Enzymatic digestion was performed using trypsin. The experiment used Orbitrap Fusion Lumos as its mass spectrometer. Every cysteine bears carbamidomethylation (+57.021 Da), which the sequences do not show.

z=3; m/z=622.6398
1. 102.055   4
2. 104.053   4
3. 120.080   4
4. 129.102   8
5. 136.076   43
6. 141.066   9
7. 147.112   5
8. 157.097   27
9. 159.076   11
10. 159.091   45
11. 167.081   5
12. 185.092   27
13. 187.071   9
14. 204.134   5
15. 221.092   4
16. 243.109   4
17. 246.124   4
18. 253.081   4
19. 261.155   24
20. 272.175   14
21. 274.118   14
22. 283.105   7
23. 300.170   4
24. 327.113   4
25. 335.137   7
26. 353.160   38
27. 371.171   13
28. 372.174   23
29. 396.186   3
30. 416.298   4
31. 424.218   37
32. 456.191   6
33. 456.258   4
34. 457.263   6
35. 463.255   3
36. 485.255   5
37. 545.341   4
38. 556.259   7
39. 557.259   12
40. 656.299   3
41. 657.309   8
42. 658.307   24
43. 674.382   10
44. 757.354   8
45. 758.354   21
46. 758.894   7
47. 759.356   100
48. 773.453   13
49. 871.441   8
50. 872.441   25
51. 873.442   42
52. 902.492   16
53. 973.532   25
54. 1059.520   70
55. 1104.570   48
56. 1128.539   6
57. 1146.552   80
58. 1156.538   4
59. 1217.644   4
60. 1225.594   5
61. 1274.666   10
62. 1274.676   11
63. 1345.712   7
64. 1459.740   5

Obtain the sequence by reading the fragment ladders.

The 3+ precursor at m/z 622.6398 corresponds to a neutral mass of 1864.898 Da.

With water plus a proton (19.018) as the starting point, the y ladder from the C-terminus reads:
y1 147.112: +128.094 = K
y3 416.298: +269.186 = a gap (could be L/I + R, in either order)
y4 545.341: +129.043 = E
y5 674.382: +129.041 = E
y6 773.453: +99.071 = V
y7 902.492: +129.039 = E
y8 973.532: +71.040 = A
y9 1104.570: +131.038 = M
y10 1217.644: +113.074 = L/I
y11 1274.676: +57.032 = G
y12 1345.712: +71.036 = A
y13 1459.740: +114.028 = N
Delta mass, final y ion to intact peptide (MH+): 406.16 = a stretch that the mass alone does not identify

Putting the steps together: [406.16 Da]NAGLMAEVEE[269.186 Da]K. This is not a full sequence. Mass does not tell L from I, so L stands for either.

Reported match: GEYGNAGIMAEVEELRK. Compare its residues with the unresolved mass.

406.16 Da is GEYG, whose residues add up to 406.149.
269.186 Da is LR, whose residues add up to 269.185.
Its calculated mass is 1864.899 Da, and the precursor gives 1864.898.

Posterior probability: 0.99
What each peak is: 1104.570 (y9), 136.076 (immonium Y), 973.532 (y8), 372.174 (int(EEL)), 902.492 (y7), 773.453 (y6), 1274.676 (y11), 159.076 (a2), 674.382 (y5), 187.071 (b2), 129.102 (y1-H2O), 335.137 (int(YGN)), 758.894 (y14^2), 1345.712 (y12), 147.112 (y1), 1459.740 (y13), 416.298 (y3), 1217.644 (y10), 104.053 (immonium M), 545.341 (y4), 243.109 (int(GNA)), 102.055 (immonium E)